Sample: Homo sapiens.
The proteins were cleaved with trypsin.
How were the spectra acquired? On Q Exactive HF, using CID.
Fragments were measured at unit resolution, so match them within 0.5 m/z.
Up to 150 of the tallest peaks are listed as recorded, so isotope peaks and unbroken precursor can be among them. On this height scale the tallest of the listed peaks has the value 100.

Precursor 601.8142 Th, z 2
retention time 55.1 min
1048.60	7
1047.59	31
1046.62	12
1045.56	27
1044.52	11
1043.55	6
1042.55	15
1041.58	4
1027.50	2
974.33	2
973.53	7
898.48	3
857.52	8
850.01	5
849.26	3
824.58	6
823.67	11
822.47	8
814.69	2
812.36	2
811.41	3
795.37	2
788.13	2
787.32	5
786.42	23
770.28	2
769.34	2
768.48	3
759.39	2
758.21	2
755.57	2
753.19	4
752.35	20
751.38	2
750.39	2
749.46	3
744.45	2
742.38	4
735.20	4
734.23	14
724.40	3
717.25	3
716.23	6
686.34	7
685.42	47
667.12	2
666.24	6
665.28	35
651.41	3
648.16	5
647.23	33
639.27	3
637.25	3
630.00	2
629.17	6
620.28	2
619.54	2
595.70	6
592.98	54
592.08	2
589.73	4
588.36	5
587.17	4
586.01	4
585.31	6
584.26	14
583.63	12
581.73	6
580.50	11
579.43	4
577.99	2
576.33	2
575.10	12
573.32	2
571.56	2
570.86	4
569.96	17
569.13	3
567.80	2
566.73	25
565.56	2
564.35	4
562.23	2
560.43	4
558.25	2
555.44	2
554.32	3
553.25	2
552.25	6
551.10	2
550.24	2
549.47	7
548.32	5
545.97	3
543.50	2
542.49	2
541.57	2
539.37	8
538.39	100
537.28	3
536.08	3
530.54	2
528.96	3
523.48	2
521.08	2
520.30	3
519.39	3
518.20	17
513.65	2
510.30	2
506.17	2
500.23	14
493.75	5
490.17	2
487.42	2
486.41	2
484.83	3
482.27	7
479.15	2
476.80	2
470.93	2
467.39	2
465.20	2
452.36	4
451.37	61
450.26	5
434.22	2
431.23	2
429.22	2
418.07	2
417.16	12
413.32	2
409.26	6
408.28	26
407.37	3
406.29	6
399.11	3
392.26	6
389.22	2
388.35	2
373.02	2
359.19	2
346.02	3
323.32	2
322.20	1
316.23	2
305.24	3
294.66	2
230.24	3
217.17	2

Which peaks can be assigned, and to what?
451.37 = y1 +K(+304.21); 538.39 = y2 +S; 685.42 = y3 +F; 786.42 = y4 +T; 857.52 = y5 +A; 417.16 = b4; 518.20 = b5 +T; 665.28 = b6 +F; 752.35 = b7 +S; 520.30 = y2-H2O; 768.48 = y4-H2O; 399.11 = b4-H2O; 500.23 = b5-H2O; 647.23 = b6-H2O; 734.23 = b7-H2O; 592.98 = precursor-H2O++; 418.07 = b4 isotope; 452.36 = y1 isotope; 519.39 = b5 isotope; 539.37 = y2 isotope; 648.16 = b6-H2O isotope; 666.24 = b6 isotope; 686.34 = y3 isotope; 735.20 = b7-H2O isotope; 753.19 = b7 isotope; 787.32 = y4 isotope

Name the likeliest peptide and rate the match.
TDEATFSK(+304.21) [99%]

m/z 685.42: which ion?
m/z 685.42 corresponds to y3, i.e. the last 3 residues (FSK), charge 1+.